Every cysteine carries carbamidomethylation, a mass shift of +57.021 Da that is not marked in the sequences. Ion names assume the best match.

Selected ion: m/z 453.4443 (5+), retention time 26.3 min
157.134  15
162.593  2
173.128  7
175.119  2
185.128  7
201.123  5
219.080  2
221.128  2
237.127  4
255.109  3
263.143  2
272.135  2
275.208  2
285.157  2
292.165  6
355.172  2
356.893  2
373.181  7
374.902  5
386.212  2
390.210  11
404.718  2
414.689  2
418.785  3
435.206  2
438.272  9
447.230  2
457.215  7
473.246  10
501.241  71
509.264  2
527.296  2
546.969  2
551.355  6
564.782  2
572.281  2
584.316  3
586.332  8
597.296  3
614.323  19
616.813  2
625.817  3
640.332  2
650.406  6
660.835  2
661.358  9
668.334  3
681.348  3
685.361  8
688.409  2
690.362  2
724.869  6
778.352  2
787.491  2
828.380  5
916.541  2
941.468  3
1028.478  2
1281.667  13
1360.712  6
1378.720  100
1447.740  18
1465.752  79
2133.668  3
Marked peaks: 275.208 [y2+] | 438.272 [y3+] | 551.355 [y4+] | 688.409 [y5+] | 527.296 [y8++] | 584.316 [y9++] | 1281.667 [y10+] | 1378.720 [y11+] | 1465.752 [y12+] | 272.135 [b2+] | 373.181 [b3+] | 501.241 [b4+] | 614.323 [b5+] | 685.361 [b6+] | 1360.712 [y11-H2O+] | 681.348 [y11-NH3++] | 1447.740 [y12-H2O+] | 724.869 [y12-NH3++] | 255.109 [b2-NH3+] | 355.172 [b3-H2O+] | 597.296 [b5-NH3+] | 668.334 [b6-NH3+] | 473.246 [a4+] | 586.332 [a5+] | 157.134 [LA-CO internal] | 173.128 [IS-CO internal] | 185.128 [LA internal] | 201.123 [IS internal] | 292.165 [YK internal] | 386.212 [RTQ internal]
Peptide candidates:
* DRTQLAISPNNHEVHIYKK [weak]
* DRTQIAISPNNHEVHIYKK [weak]
The I/L forms fit the peaks equally well.

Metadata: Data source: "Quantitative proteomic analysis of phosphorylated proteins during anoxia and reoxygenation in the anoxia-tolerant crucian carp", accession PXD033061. Material from Carassius carassius was analysed. The sample: material: brain; extract: phosphopeptides (TiO2 enrichment). Cleaved with trypsin. MS instrument: Q Exactive.